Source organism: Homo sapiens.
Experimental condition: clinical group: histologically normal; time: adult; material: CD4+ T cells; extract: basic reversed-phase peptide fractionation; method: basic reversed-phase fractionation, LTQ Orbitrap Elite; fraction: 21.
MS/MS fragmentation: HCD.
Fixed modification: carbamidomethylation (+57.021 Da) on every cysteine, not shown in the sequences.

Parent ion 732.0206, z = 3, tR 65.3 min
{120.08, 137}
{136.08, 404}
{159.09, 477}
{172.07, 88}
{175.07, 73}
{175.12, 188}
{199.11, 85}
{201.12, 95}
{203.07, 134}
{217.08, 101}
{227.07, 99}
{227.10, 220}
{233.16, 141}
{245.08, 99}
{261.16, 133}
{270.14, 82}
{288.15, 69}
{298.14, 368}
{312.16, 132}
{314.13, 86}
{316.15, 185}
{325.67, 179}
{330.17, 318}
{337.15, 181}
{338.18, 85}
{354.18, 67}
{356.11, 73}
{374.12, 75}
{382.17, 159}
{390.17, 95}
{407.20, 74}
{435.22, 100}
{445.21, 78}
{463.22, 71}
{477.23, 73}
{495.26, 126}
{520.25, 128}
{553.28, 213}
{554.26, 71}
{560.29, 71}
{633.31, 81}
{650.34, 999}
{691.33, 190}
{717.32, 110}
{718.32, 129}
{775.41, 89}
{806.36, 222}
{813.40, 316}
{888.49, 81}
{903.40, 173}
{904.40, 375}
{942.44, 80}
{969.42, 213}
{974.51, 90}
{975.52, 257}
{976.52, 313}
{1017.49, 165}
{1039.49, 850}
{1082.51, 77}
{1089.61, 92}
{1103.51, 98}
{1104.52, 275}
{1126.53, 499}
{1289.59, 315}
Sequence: N[+0.9840]SLFLTDLYSPEYPGPSHR
Chance of being right: 0.99
Theoretical neutral mass: 2193.0378 Da
Error: +1.0 ppm
Backbone bonds with an ion: 11 of 18
Source protein: Septin-7 (SEPTIN7, Q16181)
Stretches of unproven order: N1-S2, L5-L8, G15-H18
Peak identities: 120.08: imm F, 136.08: imm Y, 175.07: a2, 175.12: y1, 199.11: int PE-28, 201.12: int SL, 203.07: b2, 217.08: int TD, 227.10: int PE, 233.16: int LF-28, 261.16: int LF, 288.15: a3, 298.14: b3-18, 312.16: int LTD-18, 314.13: int SPE, 316.15: b3, 325.67: y6^2+, 330.17: int LTD, 390.17: int PEY, 407.20: y7^2+, 435.22: a4, 445.21: b4-18, 463.22: b4, 477.23: int FLTD, 520.25: y9^2+, 553.28: y5, 633.31: y6-17, 650.34: y6, 813.40: y7, 942.44: y8, 1039.49: y9, 1126.53: y10, 1289.59: y11